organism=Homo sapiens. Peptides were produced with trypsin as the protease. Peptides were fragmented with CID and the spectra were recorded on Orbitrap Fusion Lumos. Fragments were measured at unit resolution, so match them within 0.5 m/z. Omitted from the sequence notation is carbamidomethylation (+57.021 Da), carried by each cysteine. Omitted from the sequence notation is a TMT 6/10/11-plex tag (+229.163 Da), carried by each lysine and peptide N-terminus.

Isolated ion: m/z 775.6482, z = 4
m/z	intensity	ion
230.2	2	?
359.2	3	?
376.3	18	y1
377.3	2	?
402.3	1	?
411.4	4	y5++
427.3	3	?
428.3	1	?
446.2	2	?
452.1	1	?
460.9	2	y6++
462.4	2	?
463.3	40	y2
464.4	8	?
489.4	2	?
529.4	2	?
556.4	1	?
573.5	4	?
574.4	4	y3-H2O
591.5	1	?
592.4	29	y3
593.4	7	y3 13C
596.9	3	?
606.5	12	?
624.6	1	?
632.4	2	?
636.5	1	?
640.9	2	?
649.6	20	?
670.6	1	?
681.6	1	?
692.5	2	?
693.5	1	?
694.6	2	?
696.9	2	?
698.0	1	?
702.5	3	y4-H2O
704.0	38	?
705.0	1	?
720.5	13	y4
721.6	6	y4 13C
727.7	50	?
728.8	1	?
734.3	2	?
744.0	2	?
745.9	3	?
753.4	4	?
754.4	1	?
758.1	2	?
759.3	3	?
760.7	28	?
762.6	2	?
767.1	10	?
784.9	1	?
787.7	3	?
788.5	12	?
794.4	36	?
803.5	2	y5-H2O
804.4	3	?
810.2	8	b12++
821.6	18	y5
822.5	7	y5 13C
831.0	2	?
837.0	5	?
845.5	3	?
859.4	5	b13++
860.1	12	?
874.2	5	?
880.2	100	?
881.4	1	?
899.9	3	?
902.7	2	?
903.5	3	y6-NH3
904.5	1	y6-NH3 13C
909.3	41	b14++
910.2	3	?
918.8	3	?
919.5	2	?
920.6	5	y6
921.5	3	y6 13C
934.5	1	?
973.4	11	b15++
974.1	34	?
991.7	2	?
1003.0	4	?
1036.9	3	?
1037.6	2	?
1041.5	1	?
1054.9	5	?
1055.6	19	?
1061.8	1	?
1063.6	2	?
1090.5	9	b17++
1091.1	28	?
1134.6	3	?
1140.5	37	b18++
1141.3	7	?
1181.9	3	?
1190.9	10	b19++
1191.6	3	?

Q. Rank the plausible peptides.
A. FDLVYHNENGAEVVEYAVTQESK [secure, 99%]